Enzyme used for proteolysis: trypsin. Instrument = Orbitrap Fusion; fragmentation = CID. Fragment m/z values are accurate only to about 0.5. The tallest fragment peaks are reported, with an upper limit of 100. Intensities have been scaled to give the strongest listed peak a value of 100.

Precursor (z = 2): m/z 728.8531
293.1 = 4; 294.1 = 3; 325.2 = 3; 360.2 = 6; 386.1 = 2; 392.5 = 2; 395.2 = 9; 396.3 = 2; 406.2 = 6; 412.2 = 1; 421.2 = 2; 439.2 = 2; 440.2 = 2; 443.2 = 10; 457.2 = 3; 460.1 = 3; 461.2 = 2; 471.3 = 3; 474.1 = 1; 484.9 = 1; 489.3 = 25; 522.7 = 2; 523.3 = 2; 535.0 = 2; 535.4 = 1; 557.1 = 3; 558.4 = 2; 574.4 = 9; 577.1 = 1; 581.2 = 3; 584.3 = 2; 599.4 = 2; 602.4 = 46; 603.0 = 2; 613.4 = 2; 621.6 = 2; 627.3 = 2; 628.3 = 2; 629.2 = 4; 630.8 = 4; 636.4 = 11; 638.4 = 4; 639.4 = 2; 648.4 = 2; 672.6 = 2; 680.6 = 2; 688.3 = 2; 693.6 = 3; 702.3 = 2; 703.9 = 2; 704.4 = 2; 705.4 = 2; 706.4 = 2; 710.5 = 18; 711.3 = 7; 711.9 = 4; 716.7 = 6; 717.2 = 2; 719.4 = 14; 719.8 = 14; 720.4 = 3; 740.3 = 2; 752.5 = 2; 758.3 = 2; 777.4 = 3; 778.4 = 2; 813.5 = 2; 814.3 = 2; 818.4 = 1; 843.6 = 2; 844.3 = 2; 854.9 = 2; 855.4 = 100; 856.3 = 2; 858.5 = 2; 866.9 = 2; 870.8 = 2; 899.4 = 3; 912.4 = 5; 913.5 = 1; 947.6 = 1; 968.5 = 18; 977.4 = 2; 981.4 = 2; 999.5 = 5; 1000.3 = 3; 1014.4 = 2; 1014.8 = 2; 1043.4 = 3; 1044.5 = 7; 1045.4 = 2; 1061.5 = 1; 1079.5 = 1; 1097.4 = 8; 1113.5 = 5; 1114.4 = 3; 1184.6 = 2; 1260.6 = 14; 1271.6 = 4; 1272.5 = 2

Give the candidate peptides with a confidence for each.
1) PVYELPEADGGGPR: 99%

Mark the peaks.
mz,ion
360.2,b3+
386.1,y4+
443.2,y5+
471.3,b4-H2O+
489.3,b4+
558.4,y6+
574.4,a5+
584.3,b5-H2O+
602.4,b5+
629.2,y7+
719.8,prec-H2O++
855.4,y9+
856.3,y9+ isotope
899.4,b8+
968.5,y10+
1014.4,b9+
1097.4,y11+
1260.6,y12+

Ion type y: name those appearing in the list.
y4, y5, y6, y7, y9, y10, y11 and y12.

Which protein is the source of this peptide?
Phospholipid scramblase (AB1Y20_003080, A0AB34JD23), residues 99 to 112.